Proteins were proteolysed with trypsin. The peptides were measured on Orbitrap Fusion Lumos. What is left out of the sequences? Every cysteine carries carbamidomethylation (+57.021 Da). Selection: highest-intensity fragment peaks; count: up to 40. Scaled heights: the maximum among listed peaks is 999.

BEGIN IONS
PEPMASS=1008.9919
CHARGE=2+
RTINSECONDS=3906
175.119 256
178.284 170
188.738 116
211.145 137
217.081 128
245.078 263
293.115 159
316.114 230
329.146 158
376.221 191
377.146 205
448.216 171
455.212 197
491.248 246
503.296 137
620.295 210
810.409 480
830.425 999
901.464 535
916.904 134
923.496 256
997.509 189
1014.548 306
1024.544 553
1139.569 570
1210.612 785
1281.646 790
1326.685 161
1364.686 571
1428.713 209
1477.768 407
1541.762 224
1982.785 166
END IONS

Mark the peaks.
ion	m/z
y1	175.119
y5	503.296
y8	810.409
y9	923.496
y10	1024.544
y11	1139.569
y12	1210.612
y13	1281.646
y15	1541.762
b4	377.146
y14-CH4SO	1364.686
y15-CH4SO	1477.768
internal DT	217.081
internal DGGV	329.146

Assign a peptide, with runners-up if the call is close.
1. FDGGVLM(+15.99)AADTLGSYGSLAR: firm

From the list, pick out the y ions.
y1, y5, y8, y9, y10, y11, y12, y13 and y15.